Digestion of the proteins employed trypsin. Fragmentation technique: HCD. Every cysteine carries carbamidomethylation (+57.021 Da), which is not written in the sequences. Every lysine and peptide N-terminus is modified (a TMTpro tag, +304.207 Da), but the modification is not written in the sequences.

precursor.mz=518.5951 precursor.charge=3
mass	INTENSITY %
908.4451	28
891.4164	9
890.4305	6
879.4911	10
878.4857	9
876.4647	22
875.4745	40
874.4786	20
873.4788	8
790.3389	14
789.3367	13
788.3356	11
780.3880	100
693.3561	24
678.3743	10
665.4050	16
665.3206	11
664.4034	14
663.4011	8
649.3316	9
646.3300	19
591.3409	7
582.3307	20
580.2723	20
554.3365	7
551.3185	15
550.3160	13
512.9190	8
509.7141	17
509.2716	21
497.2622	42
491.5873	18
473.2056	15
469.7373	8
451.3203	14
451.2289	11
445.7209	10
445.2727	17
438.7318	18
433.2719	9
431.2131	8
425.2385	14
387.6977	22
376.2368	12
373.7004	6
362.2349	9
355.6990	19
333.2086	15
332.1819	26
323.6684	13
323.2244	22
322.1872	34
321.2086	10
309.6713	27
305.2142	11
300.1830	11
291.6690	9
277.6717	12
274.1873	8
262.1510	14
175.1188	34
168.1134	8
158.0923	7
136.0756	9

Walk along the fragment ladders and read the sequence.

For precursor m/z 518.5951 and charge 3+: neutral mass 1552.763 Da.

The y series is read from the C-terminus and starts from water plus a proton (19.018):
y1 175.1188: +156.1010 = R
y2 322.1872: +147.0684 = F
y3 451.2289: +129.0417 = E
y4 580.2723: +129.0434 = E
y5 693.3561: +113.0838 = L/I
y6 780.3880: +87.0319 = S
y7 908.4451: +128.0571 = Q
From the last y ion up to MH+: 645.33 = an open gap

The b series goes from the N-terminus, and its starting value is a proton (1.007):
b1 362.2349: +361.2276 = G with the terminal +304.21
b2 509.2716: +147.0367 = M(+15.99)
b3 646.3300: +137.0584 = H

The match is the peptide GM[Oxidation]HQSIEEFR. Its calculated mass is 1552.763 Da. Caveat: nothing in these steps tells L from I.

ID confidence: near certain
Marked peaks:
* 780.39 = y(6)+
* 497.26 = prec-CH4SO+++
* 322.19 = y(2)+
* 175.12 = y(1)+
* 908.45 = y(7)+
* 693.36 = y(5)+
* 387.70 = b(4)++
* 509.27 = b(2)+
* 580.27 = y(4)+
* 582.33 = b(3)-CH4SO+
* 646.33 = b(3)+
* 445.27 = b(2)-CH4SO+
* 323.67 = b(3)++
* 305.21 = intact tag
* 451.23 = y(3)+
* 445.72 = y(7)-H2O++
* 891.42 = y(7)-NH3+
* 362.23 = b(1)+
* 512.92 = prec-NH3+++
* 431.21 = b(5)++
* 158.09 = y(1)-NH3+
* 890.43 = y(7)-H2O+